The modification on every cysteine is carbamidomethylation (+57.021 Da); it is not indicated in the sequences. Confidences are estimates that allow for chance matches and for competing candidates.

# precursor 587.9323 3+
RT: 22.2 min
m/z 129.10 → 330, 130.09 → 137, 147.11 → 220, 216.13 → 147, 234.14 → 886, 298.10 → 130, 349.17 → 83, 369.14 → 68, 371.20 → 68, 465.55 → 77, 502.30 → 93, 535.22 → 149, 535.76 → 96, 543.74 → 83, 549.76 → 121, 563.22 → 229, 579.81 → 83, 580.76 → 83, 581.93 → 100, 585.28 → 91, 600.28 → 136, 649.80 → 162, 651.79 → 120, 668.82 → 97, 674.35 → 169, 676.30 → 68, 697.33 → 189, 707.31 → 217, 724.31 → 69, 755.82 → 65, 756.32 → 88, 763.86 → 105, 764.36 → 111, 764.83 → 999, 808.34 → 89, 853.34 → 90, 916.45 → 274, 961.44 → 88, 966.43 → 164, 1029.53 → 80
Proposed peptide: [Gln->pyro-Glu]-QDAAGHIERHAEDDSK (confidence 99%)
Mods: cyclisation to pyroglutamate on the N-terminus; Formula: C71H108N24O29; Intensity explained: 75%; Bonds covered: 12 of 15; Protein match: Zinc finger protein 106 (ZNF106, Q9H2Y7)
What each peak is:
m/z 129.10 → 330 [y1-H2O], 130.09 → 137 [y1-NH3], 147.11 → 220 [y1], 216.13 → 147 [y2-H2O], 234.14 → 886 [y2], 298.10 → 130 [b3], 349.17 → 83 [y3], 369.14 → 68 [b4], 371.20 → 68 [unknown], 465.55 → 77 [unknown], 502.30 → 93 [unknown], 535.22 → 149 [a6], 535.76 → 96 [unknown], 543.74 → 83 [y9++], 549.76 → 121 [b10++], 563.22 → 229 [b6], 579.81 → 83 [unknown], 580.76 → 83 [unknown], 581.93 → 100 [precursor-H2O+++], 585.28 → 91 [b11++], 600.28 → 136 [y10++], 649.80 → 162 [b12++], 651.79 → 120 [unknown], 668.82 → 97 [y11++], 674.35 → 169 [unknown], 676.30 → 68 [b7], 697.33 → 189 [y12++], 707.31 → 217 [b13++], 724.31 → 69 [unknown], 755.82 → 65 [b14-H2O++], 756.32 → 88 [b14-NH3++], 763.86 → 105 [unknown], 764.36 → 111 [unknown], 764.83 → 999 [b14++], 808.34 → 89 [b15++], 853.34 → 90 [unknown], 916.45 → 274 [unknown], 961.44 → 88 [b9], 966.43 → 164 [unknown], 1029.53 → 80 [unknown]

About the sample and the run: Organism(s): Homo sapiens. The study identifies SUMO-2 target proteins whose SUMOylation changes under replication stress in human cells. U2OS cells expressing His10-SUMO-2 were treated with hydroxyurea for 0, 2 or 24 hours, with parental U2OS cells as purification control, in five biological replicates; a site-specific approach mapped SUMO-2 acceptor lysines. Proteolysis: trypsin. Fragmentation type: HCD.